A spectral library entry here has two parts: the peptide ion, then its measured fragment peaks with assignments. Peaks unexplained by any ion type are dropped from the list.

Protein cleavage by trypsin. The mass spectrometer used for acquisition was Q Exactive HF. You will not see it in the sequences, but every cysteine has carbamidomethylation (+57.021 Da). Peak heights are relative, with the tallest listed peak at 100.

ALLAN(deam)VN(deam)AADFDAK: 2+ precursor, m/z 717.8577
120.080	97	F immonium
129.102	63	y1-H2O+
130.086	23	y1-NH3+
147.112	44	y1+
157.133	78	a2+
159.076	12	internal AN(deam)-CO
185.128	100	b2+
187.071	23	internal AN(deam)
187.107	16	internal N(deam)V-CO
199.179	18	internal LL-CO
201.122	31	y2-NH3+
215.102	11	internal N(deam)V
218.149	26	y2+
227.175	18	internal LL
286.138	24	internal AN(deam)V
298.210	36	b3+
300.154	28	internal LAN(deam)
333.175	16	y3+
480.243	21	y4+
595.268	17	y5+
666.307	17	y6+
737.342	17	y7+
852.366	31	y8+
951.443	15	y9+
1066.466	30	y10+
1137.502	29	y11+
1250.575	11	y12+
Estimated probability: 99%